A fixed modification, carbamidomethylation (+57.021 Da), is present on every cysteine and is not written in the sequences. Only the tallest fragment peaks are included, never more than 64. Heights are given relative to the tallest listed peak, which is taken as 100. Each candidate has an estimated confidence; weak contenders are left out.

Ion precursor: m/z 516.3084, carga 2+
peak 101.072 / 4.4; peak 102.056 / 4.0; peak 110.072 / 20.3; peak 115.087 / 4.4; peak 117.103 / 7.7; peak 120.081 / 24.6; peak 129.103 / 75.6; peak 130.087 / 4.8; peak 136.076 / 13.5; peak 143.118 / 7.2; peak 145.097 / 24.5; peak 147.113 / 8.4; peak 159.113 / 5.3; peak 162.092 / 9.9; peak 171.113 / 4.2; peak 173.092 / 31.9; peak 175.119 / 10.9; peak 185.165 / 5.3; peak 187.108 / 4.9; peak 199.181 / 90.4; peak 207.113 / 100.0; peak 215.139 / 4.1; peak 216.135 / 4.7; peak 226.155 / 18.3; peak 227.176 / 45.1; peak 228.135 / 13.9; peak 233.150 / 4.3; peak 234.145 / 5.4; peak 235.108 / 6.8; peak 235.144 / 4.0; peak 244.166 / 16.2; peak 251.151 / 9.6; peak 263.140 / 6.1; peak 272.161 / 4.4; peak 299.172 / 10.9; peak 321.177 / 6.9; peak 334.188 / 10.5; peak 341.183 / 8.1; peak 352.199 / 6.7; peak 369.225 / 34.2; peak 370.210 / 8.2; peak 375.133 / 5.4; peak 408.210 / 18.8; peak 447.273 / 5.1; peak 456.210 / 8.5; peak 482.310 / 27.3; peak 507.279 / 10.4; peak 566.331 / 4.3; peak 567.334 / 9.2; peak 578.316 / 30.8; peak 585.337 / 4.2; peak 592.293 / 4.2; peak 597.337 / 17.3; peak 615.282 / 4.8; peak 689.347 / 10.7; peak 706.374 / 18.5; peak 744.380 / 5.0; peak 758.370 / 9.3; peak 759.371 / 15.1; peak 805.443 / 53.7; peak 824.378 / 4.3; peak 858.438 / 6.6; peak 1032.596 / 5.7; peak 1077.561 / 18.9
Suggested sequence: LIVQAVSSSK, probability 99%
Molecular formula: C45H82N12O15; Calculated monoisotopic mass: 1030.6023 Da; Mass error: -0.0 ppm; Matched intensity: 40%; Backbone bonds with an ion: 8 of 9; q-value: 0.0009; Protein match: Histone H1.1 (H1-1, P43275); Location: 45-54; Order taken from the database: none
Fragment ions:
immonium Q 101.07
y1-H2O 129.10
y1-NH3 130.09
y1 147.11
a2 199.18
y2-H2O 216.14
b2 227.18
y2 234.15
int(VQA) 299.17
y3 321.18
y4 408.21
y5 507.28
y6 578.32
y7-NH3 689.35
y7 706.37
y8 805.44

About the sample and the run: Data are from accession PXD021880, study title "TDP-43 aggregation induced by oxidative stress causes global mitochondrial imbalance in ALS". Organism: Mus musculus. The digest was prepared with trypsin. The spectra were recorded on Q Exactive HF. Fragments with a clear isotope pattern were recalculated as singly charged ions.